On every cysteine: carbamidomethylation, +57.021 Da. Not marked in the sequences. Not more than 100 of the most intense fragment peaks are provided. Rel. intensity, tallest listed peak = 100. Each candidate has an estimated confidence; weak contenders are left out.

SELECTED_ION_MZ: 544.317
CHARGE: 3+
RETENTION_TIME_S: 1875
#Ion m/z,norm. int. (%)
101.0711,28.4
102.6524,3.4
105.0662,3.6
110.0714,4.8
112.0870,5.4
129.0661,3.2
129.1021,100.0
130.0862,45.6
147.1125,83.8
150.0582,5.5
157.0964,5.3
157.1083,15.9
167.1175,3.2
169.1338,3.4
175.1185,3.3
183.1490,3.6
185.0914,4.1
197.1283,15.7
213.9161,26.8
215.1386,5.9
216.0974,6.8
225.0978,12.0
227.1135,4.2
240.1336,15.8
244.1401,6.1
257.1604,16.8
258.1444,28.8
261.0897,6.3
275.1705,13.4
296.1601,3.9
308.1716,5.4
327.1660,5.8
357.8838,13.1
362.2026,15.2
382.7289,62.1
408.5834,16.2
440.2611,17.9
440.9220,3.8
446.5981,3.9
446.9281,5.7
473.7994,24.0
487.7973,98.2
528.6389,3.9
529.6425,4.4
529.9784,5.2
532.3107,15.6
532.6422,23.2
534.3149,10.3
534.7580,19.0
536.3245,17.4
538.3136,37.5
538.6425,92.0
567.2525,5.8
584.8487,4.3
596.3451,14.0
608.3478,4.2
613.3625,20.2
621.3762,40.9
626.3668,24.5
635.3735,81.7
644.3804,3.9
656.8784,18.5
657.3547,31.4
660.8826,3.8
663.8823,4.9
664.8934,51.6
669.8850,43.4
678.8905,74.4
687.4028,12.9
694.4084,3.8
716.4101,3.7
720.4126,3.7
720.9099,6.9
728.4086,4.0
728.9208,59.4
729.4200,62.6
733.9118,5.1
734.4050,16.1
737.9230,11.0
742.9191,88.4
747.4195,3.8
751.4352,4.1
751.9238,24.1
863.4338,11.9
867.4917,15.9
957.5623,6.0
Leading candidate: RSPVPARPLPPTSQK [0.99]
Molecular formula: C72H123N23O20
Calculated mass: 1629.9315 Da
Matched intensity: 72%
Bond coverage: 11 of 14
Species: Mus musculus
Assignments: [(101.0711, "imm Q"), (112.0870, "imm R-NH3"), (129.1021, "y1-H2O+"), (130.0862, "y1-NH3+"), (147.1125, "y1+"), (157.0964, "int. SP-CO"), (169.1338, "int. PV-CO"), (185.0914, "int. SP"), (197.1283, "int. PV"), (216.0974, "int. SQ"), (227.1135, "b2-NH3+"), (244.1401, "b2+"), (257.1604, "y2-H2O+"), (258.1444, "y2-NH3+"), (275.1705, "y2+"), (296.1601, "int. PPT"), (362.2026, "y3+"), (382.7289, "b7++"), (440.2611, "b4+"), (487.7973, "b9++"), (536.3245, "b10++"), (538.3136, "parent-H2O+++"), (538.6425, "parent-NH3+++"), (584.8487, "b11++"), (596.3451, "y11++"), (608.3478, "b6+"), (626.3668, "b12-H2O++"), (635.3735, "b12++"), (657.3547, "y6+"), (669.8850, "b13-H2O++"), (678.8905, "b13++"), (694.4084, "y13++"), (728.9208, "y14-H2O++"), (729.4200, "y14-H2O++ isotope"), (733.9118, "b14-H2O++"), (734.4050, "b14-NH3++"), (737.9230, "y14++"), (742.9191, "b14++"), (747.4195, "b7-NH3+"), (867.4917, "y8+"), (957.5623, "b9-NH3+")]

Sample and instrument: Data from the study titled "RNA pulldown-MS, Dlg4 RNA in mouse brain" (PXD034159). Origin (species): Mus musculus. Sample conditions: material: brain lysate; extract: RNA pulldown eluate (biotin elution). The protease here was trypsin. Recorded on Q Exactive HF.